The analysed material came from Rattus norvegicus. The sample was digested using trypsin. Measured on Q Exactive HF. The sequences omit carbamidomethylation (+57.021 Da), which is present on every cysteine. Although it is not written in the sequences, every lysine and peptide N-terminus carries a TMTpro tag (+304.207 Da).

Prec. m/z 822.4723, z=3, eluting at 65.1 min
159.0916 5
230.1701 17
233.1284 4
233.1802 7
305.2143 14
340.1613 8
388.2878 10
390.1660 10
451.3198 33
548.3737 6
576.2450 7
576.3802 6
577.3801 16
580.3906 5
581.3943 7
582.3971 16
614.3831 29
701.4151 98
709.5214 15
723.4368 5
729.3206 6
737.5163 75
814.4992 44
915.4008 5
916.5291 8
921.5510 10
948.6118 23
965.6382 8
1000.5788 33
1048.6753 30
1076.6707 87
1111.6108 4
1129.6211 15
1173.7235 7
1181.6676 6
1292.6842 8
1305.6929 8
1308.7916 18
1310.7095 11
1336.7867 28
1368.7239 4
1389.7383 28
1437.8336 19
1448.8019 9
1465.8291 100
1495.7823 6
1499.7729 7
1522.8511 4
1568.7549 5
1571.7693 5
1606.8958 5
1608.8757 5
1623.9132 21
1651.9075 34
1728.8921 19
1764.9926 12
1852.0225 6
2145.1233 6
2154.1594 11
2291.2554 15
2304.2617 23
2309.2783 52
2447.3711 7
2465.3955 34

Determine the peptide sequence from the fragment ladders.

From precursor m/z 822.4723 and charge 3+, the neutral mass comes to 2464.395 Da.

y-ion series, C-terminus onward, starting at 19.018 (water plus a proton):
y1 451.3198: +432.3020 = K(+304.21)
y2 614.3831: +163.0633 = Y
y3 701.4151: +87.0320 = S
y4 814.4992: +113.0841 = L/I
y5 1000.5788: +186.0796 = W
y6 1129.6211: +129.0423 = E
y7 1292.6842: +163.0631 = Y
y8 1389.7383: +97.0541 = P
y? 1728.8921: +339.1538 = a stretch of undetermined residues
From the end of the y ladder to the whole peptide (MH+): 736.51 = K(+304.21) with the terminal +304.21

b series, N-terminal residue first, counted from a proton (1.007):
b1 737.5163: +736.5090 = K(+304.21) with the terminal +304.21
b3 948.6118: +211.0955 = a gap that may be N + P (this step gives no order)
b4 1076.6707: +128.0589 = Q
b5 1173.7235: +97.0528 = P
b6 1336.7867: +163.0632 = Y
b7 1465.8291: +129.0424 = E
b8 1651.9075: +186.0784 = W
b9 1764.9926: +113.0851 = L/I
b10 1852.0225: +87.0299 = S
What remains between the final b ion and the whole peptide (MH+, less water)? 595.37 = a gap that may be K(+304.21) + Y (this step gives no order)

Result: K[gap 211.0955]QPYEWLSYK, incomplete where a mass is shown. L = Leu or Ile.

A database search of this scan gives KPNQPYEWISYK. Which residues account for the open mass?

211.0955 Da is PN, whose residues add up to 211.096.
Its calculated mass is 2464.394 Da, and the precursor gives 2464.395.

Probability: 99%
Peak assignments:
immonium W 159.0916
intact tag 305.2143
int(PNQ) 340.1613
int(PYE) 390.1660
y1 451.3198
int(PYEW) 576.2450
y2 614.3831
y3 701.4151
a1 709.5214
int(PNQPYE) 729.3206
b1 737.5163
y4 814.4992
b3 948.6118
y5 1000.5788
a4 1048.6753
b4 1076.6707
y6-18 1111.6108
y6 1129.6211
b5 1173.7235
y7 1292.6842
a6 1308.7916
b6 1336.7867
y8 1389.7383
a7 1437.8336
b7-17 1448.8019
b7 1465.8291
y9-18 1499.7729
a8 1623.9132
b8 1651.9075
y11 1728.8921
b9 1764.9926
b10 1852.0225
parent 2465.3955